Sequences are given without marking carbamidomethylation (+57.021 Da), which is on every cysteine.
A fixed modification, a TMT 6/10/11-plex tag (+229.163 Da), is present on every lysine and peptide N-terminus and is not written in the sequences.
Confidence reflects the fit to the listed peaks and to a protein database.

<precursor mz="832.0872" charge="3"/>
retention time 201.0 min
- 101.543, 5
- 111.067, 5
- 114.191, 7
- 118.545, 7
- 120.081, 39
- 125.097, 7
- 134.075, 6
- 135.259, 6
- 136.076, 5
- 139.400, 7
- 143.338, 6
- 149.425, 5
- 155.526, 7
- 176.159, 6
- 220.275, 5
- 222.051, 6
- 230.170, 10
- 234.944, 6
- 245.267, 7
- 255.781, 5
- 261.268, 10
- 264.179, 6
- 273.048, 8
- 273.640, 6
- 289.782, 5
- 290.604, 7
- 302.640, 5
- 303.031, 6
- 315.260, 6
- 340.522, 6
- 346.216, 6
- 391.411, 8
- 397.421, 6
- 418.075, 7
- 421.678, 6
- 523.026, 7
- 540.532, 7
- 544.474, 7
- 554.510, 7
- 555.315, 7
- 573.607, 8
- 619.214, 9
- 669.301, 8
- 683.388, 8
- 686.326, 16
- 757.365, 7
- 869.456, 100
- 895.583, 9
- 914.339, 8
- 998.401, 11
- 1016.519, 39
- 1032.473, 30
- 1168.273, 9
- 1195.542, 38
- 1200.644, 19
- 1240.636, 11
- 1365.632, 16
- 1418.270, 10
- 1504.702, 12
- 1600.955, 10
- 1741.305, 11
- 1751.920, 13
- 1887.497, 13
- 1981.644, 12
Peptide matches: {"IPNEADFLAVYSTSAGYGSFR": "90%"}
PTMs: only the fixed ones; Calculated mass: 2493.2379 Da; Precursor error: +0.8 ppm; Matched intensity: 48%; Cleavages seen: 9 of 20; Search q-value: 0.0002; Species: Mytilus galloprovincialis
Fragment matches:
ion	m/z
imm. F	120.08
imm. Y	136.08
tag ion	230.17
a1	315.26
y6-NH3	669.30
b4	683.39
y6	686.33
y7	757.37
b6	869.46
b7	1016.52
y10	1032.47
y11	1195.54
b9	1200.64
y13	1365.63

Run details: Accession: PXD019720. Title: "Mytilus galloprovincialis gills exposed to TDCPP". Sampled organism(s): Mytilus galloprovincialis. Experimental condition: run type: fraction series; material: gills; mixed conditions: control, solvent control (acetone) and TDCPP 10 µg/L at 7 and 28 days; extract: high pH reversed-phase peptide fraction; fraction: fraction 6. Peptides were produced with trypsin as the protease. Note that the instrument was LTQ Orbitrap Elite.